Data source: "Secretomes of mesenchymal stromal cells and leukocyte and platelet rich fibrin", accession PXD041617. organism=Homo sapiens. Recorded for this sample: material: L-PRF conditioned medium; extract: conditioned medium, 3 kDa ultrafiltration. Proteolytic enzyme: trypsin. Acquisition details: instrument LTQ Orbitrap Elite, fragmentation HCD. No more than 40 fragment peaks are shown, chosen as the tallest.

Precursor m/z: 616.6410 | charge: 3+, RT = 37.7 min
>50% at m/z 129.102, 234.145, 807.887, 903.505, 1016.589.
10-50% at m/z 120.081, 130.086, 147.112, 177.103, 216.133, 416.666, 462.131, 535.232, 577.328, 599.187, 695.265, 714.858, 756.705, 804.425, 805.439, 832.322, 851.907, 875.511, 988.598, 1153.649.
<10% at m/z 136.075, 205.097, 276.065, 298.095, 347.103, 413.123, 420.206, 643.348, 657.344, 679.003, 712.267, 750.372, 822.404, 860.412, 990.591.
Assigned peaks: 120.08 -> imm. F; 129.10 -> y1-H2O; 130.09 -> y1-NH3; 147.11 -> y1; 177.10 -> a2; 205.10 -> b2; 216.13 -> y2-H2O; 234.15 -> y2; 276.07 -> C[Carbamidomethyl]D internal; 298.10 -> HC[Carbamidomethyl] internal; 347.10 -> C[Carbamidomethyl]DA internal; 413.12 -> HC[Carbamidomethyl]D internal; 416.67 -> y7 2+; 420.21 -> y4; 462.13 -> C[Carbamidomethyl]DAD internal; 535.23 -> y5; 577.33 -> b11 2+; 657.34 -> b12 2+; 695.27 -> y6; 714.86 -> b13 2+; 750.37 -> b14 2+; 804.43 -> b8; 807.89 -> b15 2+; 822.40 -> y15 2+; 832.32 -> y7; 875.51 -> a9; 903.51 -> b9; 988.60 -> a10; 1016.59 -> b10; 1153.65 -> b11
Top candidate: GFVLRGSSVIHC[Carbamidomethyl]DADSK
Confidence: very high, 99%
Competing matches: nothing close
Mods: carbamidomethylation on C12
Chemical formula: C78H126N24O26S
Precursor mass error: +0.9 ppm
Matched intensity: 87%
From protein: C4b-binding protein alpha chain (C4BPA, P04003)
Position in protein: 270-286
Neutral mass: 1846.901 Da